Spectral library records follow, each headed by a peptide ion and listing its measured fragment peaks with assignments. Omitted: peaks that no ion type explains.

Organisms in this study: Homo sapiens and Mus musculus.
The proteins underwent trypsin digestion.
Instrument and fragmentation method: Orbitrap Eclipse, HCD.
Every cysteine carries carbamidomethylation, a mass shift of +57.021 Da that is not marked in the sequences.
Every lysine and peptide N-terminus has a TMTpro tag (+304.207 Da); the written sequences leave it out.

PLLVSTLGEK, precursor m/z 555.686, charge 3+
```
171.113	2 <int(LG)>
187.071	2 <int(GE)>
187.144	6 <int(TL-CO)>
215.139	1 <int(TL)>
305.215	13 <whole tag>
374.273	1 <a1>
451.320	28 <y1>
487.357	12 <a2>
515.352	75 <b2>
562.352	2 <y2-H2O>
580.363	12 <y2>
600.441	10 <a3>
619.374	3 <y3-H2O>
628.436	100 <b3>
637.384	50 <y3>
699.509	2 <a4>
727.504	16 <b4>
750.468	6 <y4>
796.526	13 <b5-H2O>
814.536	3 <b5>
851.516	1 <y5>
897.573	9 <b6-H2O>
915.583	1 <b6>
938.549	2 <y6>
```
Probability: 99%

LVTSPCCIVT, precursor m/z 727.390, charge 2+
```
157.097	1 <int(SP-CO)>
167.081	3 <int(SP-H2O)>
185.092	1 <int(SP)>
185.165	3 <int(IV-CO)>
201.123	2 <y2-H2O>
213.160	2 <int(IV)>
219.134	4 <y2>
230.096	9 <int(PC-CO)>
246.127	8 <int(CI-CO)>
258.091	13 <int(PC)>
274.122	3 <int(CI)>
305.215	4 <whole tag>
321.069	1 <int(CC)>
327.112	14 <int(SPC-H2O)>
345.123	1 <int(SPC)>
390.304	7 <a1>
418.122	9 <int(PCC)>
418.299	30 <b1>
489.372	3 <a2>
517.367	38 <b2>
531.206	2 <int(PCCI)>
590.420	1 <a3>
600.405	13 <b3-H2O>
618.415	36 <b3>
677.452	9 <a4>
687.436	39 <b4-H2O>
705.447	100 <b4>
934.535	6 <a6>
962.530	14 <b6>
1094.566	7 <a7>
1122.561	7 <b7>
```
Probability: 99%

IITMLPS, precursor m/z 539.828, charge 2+
```
185.092	3 <y2-H2O>
203.103	100 <y2>
305.214	16 <whole tag>
316.187	2 <y3>
390.304	20 <a1>
418.299	57 <b1>
503.387	2 <a2>
531.382	37 <b2>
604.436	3 <a3>
614.419	40 <b3-H2O>
632.430	75 <b3>
735.475	12 <a4>
745.460	17 <b4-H2O>
763.470	28 <b4>
848.558	2 <a5>
876.553	4 <b5>
```
Probability: 90%

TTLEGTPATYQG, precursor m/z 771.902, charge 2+
```
136.076	100 <Imm-Y>
141.102	25 <int(PA-CO)>
169.097	52 <int(PA)>
173.092	7 <int(AT)>
186.087	67 <y2-H2O>
187.071	52 <y2-NH3>
204.098	27 <y2>
237.123	52 <int(TY-CO)>
247.107	5 <int(TY-H2O)>
252.134	80 <int(TPA-H2O)>
265.118	14 <int(TY)>
270.145	47 <int(TPA)>
292.129	27 <int(YQ)>
305.215	24 <whole tag>
350.135	10 <y3-NH3>
367.161	7 <y3>
406.262	40 <b1>
433.209	6 <int(PATY)>
479.315	6 <a2>
489.299	16 <b2-H2O>
507.310	59 <b2>
592.399	14 <a3>
602.383	14 <b3-H2O>
620.394	66 <b3>
721.441	11 <a4>
749.436	68 <b4>
806.458	61 <b5>
879.510	31 <a6>
880.513	35 <a6+i>
889.494	26 <b6-H2O>
907.505	79 <b6>
908.508	83 <b6+i>
1075.593	6 <b8>
1158.631	6 <b9-H2O>
```
Probability: 99%